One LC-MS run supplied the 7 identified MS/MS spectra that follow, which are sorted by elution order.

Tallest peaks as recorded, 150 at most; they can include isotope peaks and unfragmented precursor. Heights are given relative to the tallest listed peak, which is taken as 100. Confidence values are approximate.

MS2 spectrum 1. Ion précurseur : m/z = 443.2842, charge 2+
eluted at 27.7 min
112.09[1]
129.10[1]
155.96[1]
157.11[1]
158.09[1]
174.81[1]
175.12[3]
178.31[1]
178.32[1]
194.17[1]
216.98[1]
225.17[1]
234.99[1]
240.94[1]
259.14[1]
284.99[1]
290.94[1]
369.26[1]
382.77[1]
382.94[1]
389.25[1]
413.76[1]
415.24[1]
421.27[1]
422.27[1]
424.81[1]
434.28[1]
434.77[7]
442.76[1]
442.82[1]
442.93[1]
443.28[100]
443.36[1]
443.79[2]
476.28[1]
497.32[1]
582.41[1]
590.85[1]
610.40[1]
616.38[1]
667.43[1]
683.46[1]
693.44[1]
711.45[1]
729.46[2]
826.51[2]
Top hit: RLVQLTR
Assignment confidence: 95%
Theoretical neutral mass: 884.5556 Da
Share of listed intensity explained: 88%
Interpreted peaks:
m/z 175.12: y1
m/z 389.25: y3
m/z 616.38: y5
m/z 729.46: y6
m/z 369.26: b3
m/z 497.32: b4
m/z 610.40: b5
m/z 711.45: b6
m/z 157.11: y1-H2O
m/z 158.09: y1-NH3
m/z 259.14: y2-NH3
m/z 693.44: b6-H2O
m/z 582.41: a5
m/z 434.28: parent-H2O^2+
m/z 434.77: parent-NH3^2+
m/z 443.28: parent^2+
m/z 112.09: imm. R-NH3
m/z 443.79: parent^2+ iso1

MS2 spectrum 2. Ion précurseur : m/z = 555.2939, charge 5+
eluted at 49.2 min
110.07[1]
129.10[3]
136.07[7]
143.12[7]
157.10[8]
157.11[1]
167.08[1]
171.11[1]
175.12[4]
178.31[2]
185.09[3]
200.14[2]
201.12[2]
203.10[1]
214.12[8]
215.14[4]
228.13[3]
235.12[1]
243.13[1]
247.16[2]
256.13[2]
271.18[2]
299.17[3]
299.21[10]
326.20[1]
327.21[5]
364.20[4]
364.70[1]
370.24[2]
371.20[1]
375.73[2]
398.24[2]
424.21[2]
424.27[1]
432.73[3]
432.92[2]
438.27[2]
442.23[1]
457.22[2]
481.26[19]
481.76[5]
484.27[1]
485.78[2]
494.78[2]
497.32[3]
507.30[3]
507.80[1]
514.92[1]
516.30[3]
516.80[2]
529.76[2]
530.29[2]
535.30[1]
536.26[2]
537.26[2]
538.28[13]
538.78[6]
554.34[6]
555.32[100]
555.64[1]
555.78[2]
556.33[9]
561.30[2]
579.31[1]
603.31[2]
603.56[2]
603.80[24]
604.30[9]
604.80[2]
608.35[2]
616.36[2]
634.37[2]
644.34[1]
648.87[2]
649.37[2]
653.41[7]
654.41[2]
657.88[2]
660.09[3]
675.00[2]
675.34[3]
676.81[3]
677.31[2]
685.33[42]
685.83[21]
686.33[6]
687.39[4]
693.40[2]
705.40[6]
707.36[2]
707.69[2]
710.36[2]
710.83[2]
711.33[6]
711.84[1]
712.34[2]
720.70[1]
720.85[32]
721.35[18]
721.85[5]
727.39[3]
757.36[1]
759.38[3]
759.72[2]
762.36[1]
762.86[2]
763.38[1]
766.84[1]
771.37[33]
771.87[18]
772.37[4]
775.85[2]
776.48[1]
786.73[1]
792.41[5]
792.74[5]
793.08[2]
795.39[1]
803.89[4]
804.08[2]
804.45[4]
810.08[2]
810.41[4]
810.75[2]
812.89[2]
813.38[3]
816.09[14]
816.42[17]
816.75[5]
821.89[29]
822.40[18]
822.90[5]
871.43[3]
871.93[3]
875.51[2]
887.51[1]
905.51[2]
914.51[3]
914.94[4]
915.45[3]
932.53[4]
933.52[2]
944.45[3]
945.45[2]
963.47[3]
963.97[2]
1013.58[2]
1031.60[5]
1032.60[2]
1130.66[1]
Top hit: VGGIAVRPPPSVTTAYMNPHPGQNRR
Assignment confidence: 99%
Theoretical neutral mass: 2771.4402 Da
Share of listed intensity explained: 68%
Interpreted peaks:
m/z 175.12: y1
m/z 727.39: y6
m/z 364.20: y6^2+
m/z 432.73: y7^2+
m/z 481.26: y8^2+
m/z 538.28: y9^2+
m/z 603.80: y10^2+
m/z 685.33: y11^2+
m/z 457.22: y11^3+
m/z 720.85: y12^2+
m/z 771.37: y13^2+
m/z 821.89: y14^2+
m/z 871.43: y15^2+
m/z 914.94: y16^2+
m/z 963.47: y17^2+
m/z 675.00: y18^3+
m/z 759.38: y20^3+
m/z 792.41: y21^3+
m/z 816.09: y22^3+
m/z 157.10: b2
m/z 214.12: b3
m/z 327.21: b4
m/z 398.24: b5
m/z 653.41: b7
m/z 375.73: b8^2+
m/z 1031.60: b11
m/z 516.30: b11^2+
m/z 1130.66: b12
m/z 616.36: b13^2+
m/z 157.11: y1-H2O
m/z 710.36: y6-NH3
m/z 424.21: y7-NH3^2+
m/z 529.76: y9-NH3^2+
m/z 676.81: y11-NH3^2+
m/z 762.36: y13-H2O^2+
m/z 762.86: y13-NH3^2+
m/z 812.89: y14-H2O^2+
m/z 813.38: y14-NH3^2+
m/z 1013.58: b11-H2O
m/z 507.30: b11-H2O^2+
m/z 657.88: b14-H2O^2+
m/z 693.40: b15-H2O^2+
m/z 129.10: a2
m/z 299.21: a4
m/z 370.24: a5
m/z 143.12: int GI-CO
m/z 167.08: int PS-H2O
m/z 171.11: int GI
m/z 185.09: int PS
m/z 201.12: int VT
m/z 203.10: int TT
m/z 228.13: int GGI
m/z 235.12: int PH
m/z 299.17: int GGIA
m/z 424.27: int AVRP
m/z 579.31: int PPPSVT
m/z 110.07: imm. H
m/z 136.07: imm. Y
m/z 364.70: y6^2+ iso1
m/z 481.76: y8^2+ iso1
m/z 507.80: b11-H2O^2+ iso1
m/z 516.80: b11^2+ iso1
m/z 538.78: y9^2+ iso1
m/z 604.30: y10^2+ iso1
m/z 604.80: y10^2+ iso2
m/z 654.41: b7 iso1
m/z 675.34: y18^3+ iso1
m/z 677.31: y11-NH3^2+ iso1
m/z 685.83: y11^2+ iso1
m/z 686.33: y11^2+ iso2
m/z 721.35: y12^2+ iso1
m/z 721.85: y12^2+ iso2
m/z 759.72: y20^3+ iso1
m/z 771.87: y13^2+ iso1
m/z 772.37: y13^2+ iso2
m/z 792.74: y21^3+ iso1
m/z 793.08: y21^3+ iso2
m/z 816.42: y22^3+ iso1
m/z 816.75: y22^3+ iso2
m/z 822.40: y14^2+ iso1
m/z 822.90: y14^2+ iso2
m/z 871.93: y15^2+ iso1
m/z 963.97: y17^2+ iso1
m/z 1032.60: b11 iso1

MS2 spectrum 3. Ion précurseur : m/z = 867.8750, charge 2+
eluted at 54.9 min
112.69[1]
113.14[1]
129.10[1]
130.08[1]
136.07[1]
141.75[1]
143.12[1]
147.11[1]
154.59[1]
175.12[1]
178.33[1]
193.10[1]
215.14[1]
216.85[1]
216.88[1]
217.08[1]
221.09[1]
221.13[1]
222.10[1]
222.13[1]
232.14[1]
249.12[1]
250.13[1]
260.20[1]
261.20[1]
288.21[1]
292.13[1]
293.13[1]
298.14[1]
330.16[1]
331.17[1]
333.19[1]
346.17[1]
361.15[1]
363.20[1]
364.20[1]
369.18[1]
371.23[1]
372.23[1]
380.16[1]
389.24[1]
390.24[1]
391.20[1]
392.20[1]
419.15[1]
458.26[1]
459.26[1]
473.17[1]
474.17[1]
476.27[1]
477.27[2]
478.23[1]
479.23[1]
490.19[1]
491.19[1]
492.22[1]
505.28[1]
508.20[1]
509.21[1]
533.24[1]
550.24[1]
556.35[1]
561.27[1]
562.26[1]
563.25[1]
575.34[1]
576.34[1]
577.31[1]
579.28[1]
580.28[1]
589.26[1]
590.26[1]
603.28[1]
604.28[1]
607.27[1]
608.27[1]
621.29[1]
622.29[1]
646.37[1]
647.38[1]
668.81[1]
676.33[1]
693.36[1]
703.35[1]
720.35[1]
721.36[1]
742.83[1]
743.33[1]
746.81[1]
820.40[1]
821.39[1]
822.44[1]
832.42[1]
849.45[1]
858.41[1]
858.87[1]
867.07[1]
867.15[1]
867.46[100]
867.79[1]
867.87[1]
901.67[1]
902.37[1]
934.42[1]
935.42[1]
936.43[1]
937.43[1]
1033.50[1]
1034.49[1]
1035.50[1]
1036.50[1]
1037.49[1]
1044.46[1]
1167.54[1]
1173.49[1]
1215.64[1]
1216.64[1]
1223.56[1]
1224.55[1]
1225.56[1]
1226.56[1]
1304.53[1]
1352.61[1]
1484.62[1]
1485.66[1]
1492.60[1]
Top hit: ELSTMEAAHEFC[Nethylmaleimide]NK
Assignment confidence: 90%
Theoretical neutral mass: 1733.7389 Da
Share of listed intensity explained: 2%
Interpreted peaks:
m/z 147.11: y1
m/z 902.37: y6
m/z 1044.46: y8
m/z 1173.49: y9
m/z 1304.53: y10
m/z 1492.60: y12
m/z 746.81: y12^2+
m/z 330.16: b3
m/z 562.26: b5
m/z 550.24: b10^2+
m/z 129.10: y1-H2O
m/z 130.08: y1-NH3
m/z 215.14: a2
m/z 858.87: parent-H2O^2+
m/z 867.87: parent^2+

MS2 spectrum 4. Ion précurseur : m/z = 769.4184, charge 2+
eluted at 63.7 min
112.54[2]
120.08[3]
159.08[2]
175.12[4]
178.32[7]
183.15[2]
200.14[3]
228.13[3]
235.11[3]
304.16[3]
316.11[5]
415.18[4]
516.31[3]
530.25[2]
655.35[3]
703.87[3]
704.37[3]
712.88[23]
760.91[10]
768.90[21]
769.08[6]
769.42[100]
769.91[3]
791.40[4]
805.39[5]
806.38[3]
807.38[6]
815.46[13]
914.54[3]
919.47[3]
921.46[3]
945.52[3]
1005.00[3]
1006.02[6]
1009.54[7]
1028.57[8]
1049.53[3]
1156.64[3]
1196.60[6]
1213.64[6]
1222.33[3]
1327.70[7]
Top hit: LPNGQNVAEVLVER
Assignment confidence: 99%
Theoretical neutral mass: 1536.8260 Da
Share of listed intensity explained: 62%
Interpreted peaks:
m/z 175.12: y1
m/z 304.16: y2
m/z 516.31: y4
m/z 815.46: y7
m/z 914.54: y8
m/z 1028.57: y9
m/z 1156.64: y10
m/z 1213.64: y11
m/z 1327.70: y12
m/z 712.88: y13^2+
m/z 655.35: y12-H2O^2+
m/z 703.87: y13-H2O^2+
m/z 183.15: a2
m/z 760.91: parent-NH3^2+
m/z 769.42: parent^2+
m/z 704.37: y13-H2O^2+ iso1

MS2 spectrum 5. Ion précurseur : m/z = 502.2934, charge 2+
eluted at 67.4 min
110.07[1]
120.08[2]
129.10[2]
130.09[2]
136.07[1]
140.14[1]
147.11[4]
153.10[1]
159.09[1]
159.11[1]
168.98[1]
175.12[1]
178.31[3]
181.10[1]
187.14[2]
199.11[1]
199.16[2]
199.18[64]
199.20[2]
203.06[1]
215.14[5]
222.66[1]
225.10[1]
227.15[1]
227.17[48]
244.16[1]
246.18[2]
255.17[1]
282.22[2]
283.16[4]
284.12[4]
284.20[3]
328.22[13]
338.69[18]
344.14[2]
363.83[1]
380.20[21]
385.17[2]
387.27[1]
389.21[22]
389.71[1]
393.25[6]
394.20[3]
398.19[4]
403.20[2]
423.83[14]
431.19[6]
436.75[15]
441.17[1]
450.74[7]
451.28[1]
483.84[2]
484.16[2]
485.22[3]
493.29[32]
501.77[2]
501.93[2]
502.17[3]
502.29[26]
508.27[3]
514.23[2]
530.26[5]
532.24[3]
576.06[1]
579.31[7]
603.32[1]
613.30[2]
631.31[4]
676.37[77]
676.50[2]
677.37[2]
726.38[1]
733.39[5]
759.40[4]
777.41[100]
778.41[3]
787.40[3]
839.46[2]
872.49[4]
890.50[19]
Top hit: ILTPADFVK
Assignment confidence: 99%
Theoretical neutral mass: 1002.5750 Da
Share of listed intensity explained: 79%
Interpreted peaks:
m/z 147.11: y1
m/z 246.18: y2
m/z 393.25: y3
m/z 508.27: y4
m/z 579.31: y5
m/z 676.37: y6
m/z 338.69: y6^2+
m/z 777.41: y7
m/z 389.21: y7^2+
m/z 890.50: y8
m/z 227.17: b2
m/z 328.22: b3
m/z 129.10: y1-H2O
m/z 130.09: y1-NH3
m/z 759.40: y7-H2O
m/z 380.20: y7-H2O^2+
m/z 872.49: y8-H2O
m/z 436.75: y8-H2O^2+
m/z 839.46: b8-H2O
m/z 199.18: a2
m/z 493.29: parent-H2O^2+
m/z 181.10: int TP-H2O
m/z 187.14: int LT-CO
m/z 199.11: int TP
m/z 215.14: int LT
m/z 284.12: int PAD
m/z 385.17: int TPAD
m/z 431.19: int PADF
m/z 530.26: int PADFV
m/z 120.08: imm. F
m/z 389.71: y7^2+ iso1
m/z 677.37: y6 iso1
m/z 778.41: y7 iso1

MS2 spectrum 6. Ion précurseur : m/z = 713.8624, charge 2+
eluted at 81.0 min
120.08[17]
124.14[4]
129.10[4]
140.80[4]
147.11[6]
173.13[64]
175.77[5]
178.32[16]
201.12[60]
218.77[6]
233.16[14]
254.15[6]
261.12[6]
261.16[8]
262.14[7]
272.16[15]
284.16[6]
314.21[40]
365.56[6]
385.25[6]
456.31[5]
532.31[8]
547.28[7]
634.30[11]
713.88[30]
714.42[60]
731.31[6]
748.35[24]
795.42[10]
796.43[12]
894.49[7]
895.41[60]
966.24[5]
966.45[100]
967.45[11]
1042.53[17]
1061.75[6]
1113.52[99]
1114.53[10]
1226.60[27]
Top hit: SLLFAFNSGDIDK
Assignment confidence: 99%
Theoretical neutral mass: 1425.7140 Da
Share of listed intensity explained: 71%
Interpreted peaks:
m/z 147.11: y1
m/z 262.14: y2
m/z 547.28: y5
m/z 634.30: y6
m/z 748.35: y7
m/z 895.41: y8
m/z 966.45: y9
m/z 1113.52: y10
m/z 1226.60: y11
m/z 201.12: b2
m/z 314.21: b3
m/z 532.31: b5
m/z 129.10: y1-H2O
m/z 173.13: a2
m/z 233.16: int LF-CO
m/z 261.16: int LF
m/z 120.08: imm. F
m/z 967.45: y9 iso1
m/z 1114.53: y10 iso1

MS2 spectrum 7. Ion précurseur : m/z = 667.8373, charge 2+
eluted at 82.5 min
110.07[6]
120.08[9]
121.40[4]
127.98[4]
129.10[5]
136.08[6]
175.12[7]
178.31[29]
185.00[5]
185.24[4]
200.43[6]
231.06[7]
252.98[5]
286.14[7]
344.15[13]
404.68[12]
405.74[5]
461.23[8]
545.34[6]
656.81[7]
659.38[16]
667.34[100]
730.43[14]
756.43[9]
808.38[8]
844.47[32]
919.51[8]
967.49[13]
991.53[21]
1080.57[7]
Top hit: DDLFNANASIVR
Assignment confidence: 99%
Theoretical neutral mass: 1333.6626 Da
Share of listed intensity explained: 33%
Interpreted peaks:
m/z 175.12: y1
m/z 545.34: y5
m/z 659.38: y6
m/z 730.43: y7
m/z 844.47: y8
m/z 991.53: y9
m/z 231.06: b2
m/z 344.15: b3
m/z 120.08: imm. F

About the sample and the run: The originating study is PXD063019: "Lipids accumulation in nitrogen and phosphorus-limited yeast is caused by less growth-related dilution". The study covers Yarrowia lipolytica and Rhodotorula toruloides. Sample details: strain: IFO0880; material: cells; method: label-free data-dependent acquisition, Orbitrap Fusion Lumos. Proteins were digested with trypsin. Fragmentation = HCD.